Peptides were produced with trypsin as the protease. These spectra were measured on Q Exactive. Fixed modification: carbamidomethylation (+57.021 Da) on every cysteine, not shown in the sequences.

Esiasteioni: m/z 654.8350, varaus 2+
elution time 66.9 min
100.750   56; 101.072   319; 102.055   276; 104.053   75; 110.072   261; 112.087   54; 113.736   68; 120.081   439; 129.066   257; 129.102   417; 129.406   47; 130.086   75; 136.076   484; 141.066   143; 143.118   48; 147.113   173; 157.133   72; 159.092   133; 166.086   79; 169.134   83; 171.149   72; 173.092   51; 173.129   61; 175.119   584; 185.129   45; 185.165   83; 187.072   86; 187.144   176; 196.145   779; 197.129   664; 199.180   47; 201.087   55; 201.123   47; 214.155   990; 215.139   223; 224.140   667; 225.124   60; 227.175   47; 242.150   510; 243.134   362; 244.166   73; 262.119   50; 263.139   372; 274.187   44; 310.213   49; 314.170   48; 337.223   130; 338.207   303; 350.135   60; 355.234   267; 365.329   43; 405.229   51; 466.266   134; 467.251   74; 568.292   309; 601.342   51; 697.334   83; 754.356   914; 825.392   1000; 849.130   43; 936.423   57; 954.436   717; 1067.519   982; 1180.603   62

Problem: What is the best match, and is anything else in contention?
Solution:
1) QLLEAGEYMVR (confidence 0.99)

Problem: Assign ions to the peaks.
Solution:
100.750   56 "?"; 101.072   319 "a1"; 102.055   276 "immonium E"; 104.053   75 "immonium M"; 110.072   261 "?"; 112.087   54 "immonium R-NH3"; 113.736   68 "?"; 120.081   439 "?"; 129.066   257 "int. AG"; 129.102   417 "?"; 129.406   47 "?"; 130.086   75 "?"; 136.076   484 "immonium Y"; 141.066   143 "?"; 143.118   48 "?"; 147.113   173 "?"; 157.133   72 "?"; 159.092   133 "?"; 166.086   79 "?"; 169.134   83 "?"; 171.149   72 "?"; 173.092   51 "int. EA-CO"; 173.129   61 "?"; 175.119   584 "y1"; 185.129   45 "?"; 185.165   83 "?"; 187.072   86 "int. GE"; 187.144   176 "?"; 196.145   779 "?"; 197.129   664 "?"; 199.180   47 "int. LL-CO"; 201.087   55 "int. EA"; 201.123   47 "?"; 214.155   990 "a2"; 215.139   223 "int. LE-CO"; 224.140   667 "b2-H2O"; 225.124   60 "b2-NH3"; 227.175   47 "int. LL"; 242.150   510 "b2"; 243.134   362 "int. LE"; 244.166   73 "?"; 262.119   50 "?"; 263.139   372 "?"; 274.187   44 "y2"; 310.213   49 "?"; 314.170   48 "int. LEA"; 337.223   130 "b3-H2O"; 338.207   303 "b3-NH3"; 350.135   60 "int. GEY"; 355.234   267 "b3"; 365.329   43 "?"; 405.229   51 "y3"; 466.266   134 "b4-H2O"; 467.251   74 "b4-NH3"; 568.292   309 "y4"; 601.342   51 "?"; 697.334   83 "y5"; 754.356   914 "y6"; 825.392   1000 "y7"; 849.130   43 "?"; 936.423   57 "y8-H2O"; 954.436   717 "y8"; 1067.519   982 "y9"; 1180.603   62 "y10"

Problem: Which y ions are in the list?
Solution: y1, y2, y3, y4, y5, y6, y7, y8, y9 and y10.

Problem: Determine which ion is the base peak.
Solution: m/z 825.392 is due to y7, that is, the last 7 residues (AGEYMVR), charge 1+.